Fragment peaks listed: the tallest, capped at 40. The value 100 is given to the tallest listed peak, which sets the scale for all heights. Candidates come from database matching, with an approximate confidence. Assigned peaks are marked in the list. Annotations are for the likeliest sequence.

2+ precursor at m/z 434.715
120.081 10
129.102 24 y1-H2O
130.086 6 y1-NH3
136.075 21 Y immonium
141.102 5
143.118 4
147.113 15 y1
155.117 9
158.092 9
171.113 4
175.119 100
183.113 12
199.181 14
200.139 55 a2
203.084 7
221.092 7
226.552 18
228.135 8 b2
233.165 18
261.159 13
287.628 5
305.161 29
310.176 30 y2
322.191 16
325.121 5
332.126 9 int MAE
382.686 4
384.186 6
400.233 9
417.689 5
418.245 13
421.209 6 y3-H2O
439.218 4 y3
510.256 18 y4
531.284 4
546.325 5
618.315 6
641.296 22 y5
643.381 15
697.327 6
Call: NLMAEYK
Conf.: 0.99
Could also be: none
Modifications: none
Calculated monoisotopic mass: 867.4160 Da
Explained intensity: 38%
Taxon: Fervidobacterium pennivorans
Precursor neutral mass: 867.415 Da
Specificity: one end was not made by the enzyme
Stretches of unproven order: N1-L2

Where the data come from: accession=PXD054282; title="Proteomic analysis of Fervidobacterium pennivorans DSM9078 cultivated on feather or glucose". Sample source (organism): Fervidobacterium pennivorans DSM 9078. Recorded for this sample: strain: DSM 9078; genome: CP003260. Enzymatic digestion was performed using trypsin. The peptides were measured on Orbitrap Exploris 480.